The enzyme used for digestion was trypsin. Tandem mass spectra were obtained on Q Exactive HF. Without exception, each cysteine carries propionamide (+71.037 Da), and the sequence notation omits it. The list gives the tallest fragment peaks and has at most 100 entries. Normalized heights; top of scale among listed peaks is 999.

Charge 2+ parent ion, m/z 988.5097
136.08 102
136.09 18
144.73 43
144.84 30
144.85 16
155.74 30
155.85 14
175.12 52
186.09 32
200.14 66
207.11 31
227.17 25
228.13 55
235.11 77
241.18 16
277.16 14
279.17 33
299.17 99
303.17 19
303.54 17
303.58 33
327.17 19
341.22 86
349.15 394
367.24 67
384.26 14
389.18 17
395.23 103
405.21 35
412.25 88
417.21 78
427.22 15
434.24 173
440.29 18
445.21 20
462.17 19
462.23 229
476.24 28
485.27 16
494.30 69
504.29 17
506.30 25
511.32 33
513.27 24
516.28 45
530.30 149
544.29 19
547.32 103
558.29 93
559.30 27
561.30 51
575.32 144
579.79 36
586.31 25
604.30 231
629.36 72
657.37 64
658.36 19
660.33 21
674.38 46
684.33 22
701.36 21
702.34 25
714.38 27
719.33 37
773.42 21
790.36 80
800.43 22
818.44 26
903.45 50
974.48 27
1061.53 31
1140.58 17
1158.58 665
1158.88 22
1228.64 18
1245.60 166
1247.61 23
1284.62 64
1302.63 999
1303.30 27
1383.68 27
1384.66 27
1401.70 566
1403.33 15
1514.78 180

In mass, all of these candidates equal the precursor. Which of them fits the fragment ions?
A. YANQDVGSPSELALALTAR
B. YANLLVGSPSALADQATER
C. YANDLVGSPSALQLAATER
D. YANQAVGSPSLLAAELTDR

(B)

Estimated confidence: 0.99
Assignments: y13 = 1302.63, y11 = 1158.58, y14 = 1401.70, b3 = 349.15, y5 = 604.30, b4 = 462.23, y15 = 1514.78, a4 = 434.24, y12 = 1245.60, b5 = 575.32, a5 = 547.32, immonium Y = 136.08, internal ANL = 299.17, b5-17 = 558.29, internal ANLL = 412.25, internal NLL = 341.22, y7 = 790.36, b2 = 235.11, internal NL-28 = 200.14, b6-17 = 657.37, y13-18 = 1284.62, internal NL = 228.13, y1 = 175.12, y8 = 903.45, b6 = 674.38, y6 = 719.33, y11^2 = 579.79, y3 = 405.21, internal AN = 186.09, y10 = 1061.53, a2 = 207.11, y4 = 476.24, y9 = 974.48, y14-17 = 1384.66, b7-17 = 714.38, y14-18 = 1383.68, b8 = 818.44, internal LL = 227.17, b8-18 = 800.43, y14^2 = 701.36, b4-17 = 445.21, internal NLLV = 440.29, y11-18 = 1140.58